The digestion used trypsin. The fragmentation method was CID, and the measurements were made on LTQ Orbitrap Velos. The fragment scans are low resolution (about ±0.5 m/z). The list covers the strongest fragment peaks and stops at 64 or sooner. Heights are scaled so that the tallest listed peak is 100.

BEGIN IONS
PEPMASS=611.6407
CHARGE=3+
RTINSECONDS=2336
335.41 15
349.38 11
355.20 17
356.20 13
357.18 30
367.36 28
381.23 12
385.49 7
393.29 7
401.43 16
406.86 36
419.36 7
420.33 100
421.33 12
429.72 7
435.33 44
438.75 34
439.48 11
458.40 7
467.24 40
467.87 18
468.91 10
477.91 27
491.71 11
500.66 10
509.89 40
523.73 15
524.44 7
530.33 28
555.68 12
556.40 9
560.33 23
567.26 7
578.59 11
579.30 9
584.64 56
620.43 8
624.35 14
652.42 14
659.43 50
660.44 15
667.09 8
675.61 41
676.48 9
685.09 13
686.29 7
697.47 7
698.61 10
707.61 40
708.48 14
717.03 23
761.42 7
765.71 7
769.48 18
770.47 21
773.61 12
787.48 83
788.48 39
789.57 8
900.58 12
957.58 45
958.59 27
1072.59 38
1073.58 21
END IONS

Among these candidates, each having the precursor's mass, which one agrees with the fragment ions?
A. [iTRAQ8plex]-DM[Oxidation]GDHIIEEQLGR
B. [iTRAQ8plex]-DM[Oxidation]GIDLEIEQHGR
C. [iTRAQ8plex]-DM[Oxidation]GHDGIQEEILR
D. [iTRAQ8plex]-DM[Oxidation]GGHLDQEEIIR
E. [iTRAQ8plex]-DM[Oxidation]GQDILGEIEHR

(C)

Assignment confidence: confident, 99%
Fragment annotation: 420.33 is b1+; 787.48 is y6+; 659.43 is y5+; 957.58 is y8+; 467.24 is b6++; 707.61 is y12++; 788.48 is y6+ 13C; 1072.59 is y9+; 438.75 is b5++; 530.33 is y4+; 958.59 is y8+ 13C; 717.03 is b10++; 770.47 is y6-NH3+; 1073.58 is y9+ 13C; 769.48 is y6-H2O+; 401.43 is y3+; 660.44 is y5+ 13C; 523.73 is b7++; 624.35 is b3+; 652.42 is b9++; 773.61 is b11++; 900.58 is y7+; 381.23 is b4++; 421.33 is b1+ 13C; 761.42 is b4+; 458.40 is b6-H2O++; 385.49 is y6-H2O++; 567.26 is b2+